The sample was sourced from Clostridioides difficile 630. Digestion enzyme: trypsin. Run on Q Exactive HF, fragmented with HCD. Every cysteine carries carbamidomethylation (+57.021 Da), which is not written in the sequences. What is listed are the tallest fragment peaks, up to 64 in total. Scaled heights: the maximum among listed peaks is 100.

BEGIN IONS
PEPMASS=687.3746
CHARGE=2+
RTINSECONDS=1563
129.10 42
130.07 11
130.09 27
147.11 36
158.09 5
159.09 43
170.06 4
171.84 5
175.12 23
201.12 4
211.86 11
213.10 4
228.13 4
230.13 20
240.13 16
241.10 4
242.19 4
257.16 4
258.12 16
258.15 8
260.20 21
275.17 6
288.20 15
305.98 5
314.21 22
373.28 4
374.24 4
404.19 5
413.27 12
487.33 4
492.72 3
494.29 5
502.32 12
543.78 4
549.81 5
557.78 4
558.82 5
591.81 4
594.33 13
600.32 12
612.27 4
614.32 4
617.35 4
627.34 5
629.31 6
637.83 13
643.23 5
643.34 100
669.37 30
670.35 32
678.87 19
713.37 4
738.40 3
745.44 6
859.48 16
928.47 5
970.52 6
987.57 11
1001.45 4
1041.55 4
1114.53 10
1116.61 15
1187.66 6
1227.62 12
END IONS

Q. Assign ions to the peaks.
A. [(147.11, "y(1) +K"), (260.20, "y(2) +L"), (373.28, "y(3) +L"), (502.32, "y(4) +E"), (617.35, "y(5) +D"), (745.44, "y(6) +K"), (859.48, "y(7) +N"), (987.57, "y(8) +K"), (494.29, "y(8)^2+"), (1116.61, "y(9) +E"), (558.82, "y(9)^2+"), (1187.66, "y(10) +A"), (594.33, "y(10)^2+"), (258.12, "b(2) +WA"), (629.31, "b(5) +EKN"), (1001.45, "b(8) +KDE"), (1114.53, "b(9) +L"), (557.78, "b(9)^2+"), (1227.62, "b(10) +L"), (614.32, "b(10)^2+"), (129.10, "y(1)-H2O"), (130.09, "y(1)-NH3"), (242.19, "y(2)-H2O"), (600.32, "y(5)-NH3"), (549.81, "y(9)-H2O^2+"), (612.27, "b(5)-NH3"), (492.72, "b(8)-NH3^2+"), (230.13, "a(2)"), (678.87, "prec-NH3^2+"), (159.09, "immonium W")]

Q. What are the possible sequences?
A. WAEKNKDELLK, 99%